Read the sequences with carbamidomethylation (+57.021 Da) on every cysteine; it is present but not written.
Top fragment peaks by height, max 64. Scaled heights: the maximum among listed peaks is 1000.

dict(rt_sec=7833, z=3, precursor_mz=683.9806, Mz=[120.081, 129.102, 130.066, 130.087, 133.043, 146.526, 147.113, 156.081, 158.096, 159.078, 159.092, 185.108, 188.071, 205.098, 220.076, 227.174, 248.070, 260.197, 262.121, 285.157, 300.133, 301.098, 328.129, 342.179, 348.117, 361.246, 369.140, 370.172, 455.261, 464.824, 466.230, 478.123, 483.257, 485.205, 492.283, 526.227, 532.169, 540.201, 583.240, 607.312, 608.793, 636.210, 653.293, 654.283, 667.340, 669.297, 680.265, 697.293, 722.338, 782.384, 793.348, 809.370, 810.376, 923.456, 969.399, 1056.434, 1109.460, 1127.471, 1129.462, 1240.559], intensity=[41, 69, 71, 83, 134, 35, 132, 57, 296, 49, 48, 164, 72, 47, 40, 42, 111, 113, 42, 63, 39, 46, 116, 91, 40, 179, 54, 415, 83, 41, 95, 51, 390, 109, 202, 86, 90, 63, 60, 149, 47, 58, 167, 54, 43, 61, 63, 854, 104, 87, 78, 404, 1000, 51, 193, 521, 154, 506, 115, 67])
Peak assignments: {"y1-H2O": 129.102, "y1-NH3": 130.087, "immonium C(cam)": 133.043, "y1": 147.113, "int TG": 159.078, "immonium W": 159.092, "a1": 185.108, "int SC-CO": 220.076, "int LL": 227.174, "int SC": 248.070, "y2": 260.197, "int GNL": 285.157, "a2": 300.133, "b2": 328.129, "y3": 361.246, "int PTGN": 370.172, "int CSDD": 478.123, "int PTGNL": 483.257, "y8 2+": 485.205, "y4": 492.283, "b4": 526.227, "y5": 607.312, "a6": 669.297, "b6-NH3": 680.265, "b6": 697.293, "y6": 722.338, "a7": 782.384, "b7-NH3": 793.348, "y7": 809.370, "b7": 810.376, "b8": 923.456, "y8": 969.399, "y9": 1056.434, "y10-H2O": 1109.460, "y10": 1127.471, "y11": 1240.559}
Best hit: [Delta:H(2)C(2)]-WDPTGNLLASCSDDMTLK (85%)
Intensity explained: 79%; Cleavages seen: 14 of 17; Taxon: Mus musculus; Precursor neutral mass: 2048.920 Da; Order taken from the database: W1-D2, P3-T4, G5-N6

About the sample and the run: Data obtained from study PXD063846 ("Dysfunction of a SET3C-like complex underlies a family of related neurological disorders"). The sample under study is from Mus musculus. Experimental condition: strain: Flp-In T-REx 293; material: cells; genotype: TBLR1 knockout; treatment: bait: wild-type TBLR1-mCherry. Digest: trypsin. Fragmentation = HCD.